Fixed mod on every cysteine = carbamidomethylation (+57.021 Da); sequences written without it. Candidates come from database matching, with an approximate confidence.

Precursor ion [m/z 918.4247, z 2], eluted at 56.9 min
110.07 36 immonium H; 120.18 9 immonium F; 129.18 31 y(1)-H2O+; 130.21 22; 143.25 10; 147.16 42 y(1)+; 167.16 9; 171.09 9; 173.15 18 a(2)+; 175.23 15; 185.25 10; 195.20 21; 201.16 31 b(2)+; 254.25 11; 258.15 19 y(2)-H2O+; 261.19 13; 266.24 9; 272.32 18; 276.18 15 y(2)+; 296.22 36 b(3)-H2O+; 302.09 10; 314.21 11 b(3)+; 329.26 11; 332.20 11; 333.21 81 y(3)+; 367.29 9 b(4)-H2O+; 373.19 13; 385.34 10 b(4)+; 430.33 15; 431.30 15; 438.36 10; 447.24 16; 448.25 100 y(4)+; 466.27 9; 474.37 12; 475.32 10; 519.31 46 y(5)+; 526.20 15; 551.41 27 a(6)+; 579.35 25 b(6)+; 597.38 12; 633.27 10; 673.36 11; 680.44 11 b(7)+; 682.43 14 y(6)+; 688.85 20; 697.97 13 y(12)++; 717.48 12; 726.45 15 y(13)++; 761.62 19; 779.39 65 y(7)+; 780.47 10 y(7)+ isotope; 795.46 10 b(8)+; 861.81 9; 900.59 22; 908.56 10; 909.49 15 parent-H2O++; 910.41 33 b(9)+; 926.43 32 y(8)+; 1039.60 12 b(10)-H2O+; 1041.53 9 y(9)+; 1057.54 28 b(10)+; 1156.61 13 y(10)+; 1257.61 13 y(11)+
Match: ISLAGHTDDFPYAN[Deamidated]GEK 98%
PTMs: deamidation on N14
Precursor error: -1.4 ppm
Share of listed intensity explained: 67%
Backbone bonds with an ion: 15 of 16
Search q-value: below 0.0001

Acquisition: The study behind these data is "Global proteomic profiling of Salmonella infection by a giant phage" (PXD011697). Conditions of this sample: organism: Salmonella enterica serovar Typhimurium; material: cells; medium: M9CA medium with glucose. Peptides were produced with trypsin as the protease. Run on Orbitrap Fusion Lumos. Fragment m/z values are accurate only to about 0.5.